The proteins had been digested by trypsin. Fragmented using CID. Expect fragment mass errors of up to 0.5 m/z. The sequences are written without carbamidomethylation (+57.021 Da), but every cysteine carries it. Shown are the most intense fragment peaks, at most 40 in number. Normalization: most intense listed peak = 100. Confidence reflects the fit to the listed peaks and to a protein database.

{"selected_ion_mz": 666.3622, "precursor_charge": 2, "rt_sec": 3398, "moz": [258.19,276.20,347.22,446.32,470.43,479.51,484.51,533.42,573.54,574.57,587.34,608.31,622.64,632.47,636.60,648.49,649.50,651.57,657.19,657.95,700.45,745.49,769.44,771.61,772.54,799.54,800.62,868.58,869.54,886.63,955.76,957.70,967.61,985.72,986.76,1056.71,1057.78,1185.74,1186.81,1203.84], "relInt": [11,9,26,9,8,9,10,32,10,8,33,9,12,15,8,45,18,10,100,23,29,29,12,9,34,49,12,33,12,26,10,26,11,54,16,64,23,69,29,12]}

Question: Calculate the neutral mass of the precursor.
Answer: Evaluating 2 × (m/z − 1.00728) gives 1330.710 Da.

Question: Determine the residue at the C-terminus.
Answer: Lysine, i.e. K.

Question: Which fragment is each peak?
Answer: y2 +EK = 276.20, y3 +A = 347.22, y4 +V = 446.32, y5 +S = 533.42, y6 +V = 632.47, y7 +I = 745.49, y10²⁺ +RED = 573.54, b5 = 587.34, b6 +I = 700.45, b7 +V = 799.54, b8 +S = 886.63, b9 +V = 985.72, b10 +A = 1056.71, b11 +E = 1185.74, y2-H2O = 258.19, b8-H2O = 868.58, b9-H2O = 967.61, prec-H2O²⁺ = 657.19, b7 M+1 = 800.62, b9 M+1 = 986.76, b10 M+1 = 1057.78, b11 M+1 = 1186.81

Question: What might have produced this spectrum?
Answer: {"VSREDIVSVAEK": "confident, 99%"}

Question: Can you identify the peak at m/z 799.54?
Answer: The peak at m/z 799.54 comes from b7, that is, the first 7 residues (VSREDIV), charge 1+.

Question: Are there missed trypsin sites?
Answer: Missed after R3; count 1.